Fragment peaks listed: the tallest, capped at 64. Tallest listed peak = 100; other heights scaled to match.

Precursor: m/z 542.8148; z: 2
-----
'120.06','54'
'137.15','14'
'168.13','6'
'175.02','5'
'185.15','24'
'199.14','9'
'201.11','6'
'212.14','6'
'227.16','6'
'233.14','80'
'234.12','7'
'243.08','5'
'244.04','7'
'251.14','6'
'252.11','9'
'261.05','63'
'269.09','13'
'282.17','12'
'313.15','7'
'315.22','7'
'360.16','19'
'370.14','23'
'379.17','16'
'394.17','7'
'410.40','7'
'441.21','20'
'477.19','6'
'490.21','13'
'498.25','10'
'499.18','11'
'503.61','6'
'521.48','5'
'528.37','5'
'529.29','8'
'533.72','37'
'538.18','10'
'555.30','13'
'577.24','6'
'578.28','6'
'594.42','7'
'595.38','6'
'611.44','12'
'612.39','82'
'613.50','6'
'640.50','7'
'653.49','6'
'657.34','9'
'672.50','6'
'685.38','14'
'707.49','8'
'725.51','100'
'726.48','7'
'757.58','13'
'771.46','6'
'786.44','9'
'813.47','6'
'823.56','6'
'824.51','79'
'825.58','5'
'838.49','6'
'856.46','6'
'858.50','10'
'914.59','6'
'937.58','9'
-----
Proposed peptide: FLVIGNAGTGK(+8)
ID confidence: 0.99
Modified residues: a heavy SILAC label on K11 | Chemical formula: C43[13C]6H81N11[15N]2O14 | Precursor error: -1.6 ppm | Intensity explained: 60% | Neutral mass: 1083.615 Da
Fragment matches:
y(2)	212.14
y(3)	313.15
y(4)	370.14
y(5)	441.21
y(6)	555.30
y(7)	612.39
y(8)	725.51
y(9)	824.51
y(10)	937.58
b(2)	261.05
b(3)	360.16
y(1)-H2O	137.15
y(6)-NH3	538.18
y(7)-H2O	594.42
b(2)-H2O	243.08
b(9)-NH3	856.46
a(2)	233.14
prec-H2O++	533.72
y(7) 13C	613.50
y(8) 13C	726.48
y(9) 13C	825.58

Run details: The biological material was derived from Homo sapiens. Cleavage enzyme: trypsin. Note that the data were acquired on Orbitrap Ascend with HCD fragmentation. Expect fragment mass errors of up to 0.5 m/z.